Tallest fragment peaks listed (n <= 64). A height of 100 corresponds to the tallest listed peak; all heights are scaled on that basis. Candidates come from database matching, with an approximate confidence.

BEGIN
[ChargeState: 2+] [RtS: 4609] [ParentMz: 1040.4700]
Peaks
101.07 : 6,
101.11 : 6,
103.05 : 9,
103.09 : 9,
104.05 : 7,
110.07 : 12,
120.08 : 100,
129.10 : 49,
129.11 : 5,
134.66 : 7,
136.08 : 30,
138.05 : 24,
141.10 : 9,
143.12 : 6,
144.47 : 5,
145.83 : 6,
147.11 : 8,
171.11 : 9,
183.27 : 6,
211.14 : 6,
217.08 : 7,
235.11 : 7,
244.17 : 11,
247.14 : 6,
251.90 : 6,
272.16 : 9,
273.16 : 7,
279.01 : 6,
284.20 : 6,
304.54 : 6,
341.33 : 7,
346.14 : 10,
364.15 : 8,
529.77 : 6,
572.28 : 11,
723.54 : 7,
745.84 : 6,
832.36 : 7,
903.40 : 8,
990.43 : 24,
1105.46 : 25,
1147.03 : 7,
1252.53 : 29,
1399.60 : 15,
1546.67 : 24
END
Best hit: VAFSEFFFDSAMESYFR
Certainty: secure
Runners-up: n/a
Modifications: none
Calculated monoisotopic mass: 2078.9084 Da
Mass error: +8.2 ppm
Backbone bonds with an ion: 9 of 16
From protein: Phospholipid transfer protein (PLTP, P55058)
Neutral mass: 2078.925 Da
Order not fixed by the main ion series: V1-A2, F3-E5, M12-E13, S14-R17
Matched peaks: {"104.05": "immonium M", "120.08": "immonium F", "136.08": "immonium Y", "143.12": "a2", "171.11": "b2", "217.08": "internal SE", "235.11": "internal FS", "346.14": "internal FSE-H2O", "364.15": "internal FSE", "572.28": "y4", "832.36": "y6", "903.40": "y7", "990.43": "y8", "1105.46": "y9", "1252.53": "y10", "1399.60": "y11", "1546.67": "y12"}

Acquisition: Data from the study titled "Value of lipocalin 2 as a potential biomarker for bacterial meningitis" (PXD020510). The sample was sourced from Homo sapiens. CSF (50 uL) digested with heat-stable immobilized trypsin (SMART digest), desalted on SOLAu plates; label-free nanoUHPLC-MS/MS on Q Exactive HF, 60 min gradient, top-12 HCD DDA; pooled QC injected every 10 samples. Experimental condition: material: cerebrospinal fluid. Digestion: trypsin. Measurements were performed with Q Exactive HF as the instrument.